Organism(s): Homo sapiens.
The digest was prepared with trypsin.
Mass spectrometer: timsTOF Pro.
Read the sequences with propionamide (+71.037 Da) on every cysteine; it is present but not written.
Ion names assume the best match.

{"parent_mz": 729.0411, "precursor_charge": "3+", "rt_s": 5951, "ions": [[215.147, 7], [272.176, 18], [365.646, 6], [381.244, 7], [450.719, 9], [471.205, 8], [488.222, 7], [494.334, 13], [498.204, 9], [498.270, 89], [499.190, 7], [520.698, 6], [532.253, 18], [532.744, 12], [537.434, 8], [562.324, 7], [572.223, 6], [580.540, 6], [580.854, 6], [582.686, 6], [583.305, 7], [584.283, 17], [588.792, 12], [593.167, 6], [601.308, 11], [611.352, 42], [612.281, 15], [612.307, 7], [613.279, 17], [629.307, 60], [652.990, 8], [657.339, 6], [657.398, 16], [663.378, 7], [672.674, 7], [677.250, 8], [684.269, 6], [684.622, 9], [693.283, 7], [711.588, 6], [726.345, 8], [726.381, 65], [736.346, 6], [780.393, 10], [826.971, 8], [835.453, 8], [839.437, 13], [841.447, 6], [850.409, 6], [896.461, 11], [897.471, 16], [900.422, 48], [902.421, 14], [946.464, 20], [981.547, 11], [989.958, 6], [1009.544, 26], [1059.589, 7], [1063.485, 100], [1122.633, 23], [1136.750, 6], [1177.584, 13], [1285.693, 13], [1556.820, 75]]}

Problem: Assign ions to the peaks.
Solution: y2 +PR 272.176, y4 +PE 498.270, y5 +L 611.352, y6 +D 726.381, y7 +C 900.422, y7(2+) 450.719, y8 +Y 1063.485, y8(2+) 532.253, y9(2+) +L 588.792, y13 1556.820, y14(2+) +I 835.453, b6 629.307, b7 +P 726.345, b8 +I 839.437, b9 +G 896.461, b10 +L 1009.544, b11 +L 1122.633, b12 +Y 1285.693, b5-H2O 498.204, b5-NH3 499.190, b6-NH3 612.281, a6 601.308, a10 981.547, int(PIGLL) 494.334, int(PIGLLY) 657.398

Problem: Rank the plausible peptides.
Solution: SAGWNIPIGLLYCDLPEPR, 99%

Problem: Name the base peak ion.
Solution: Assignment for m/z 1063.485: y8, i.e. the last 8 residues (YCDLPEPR), charge 1+.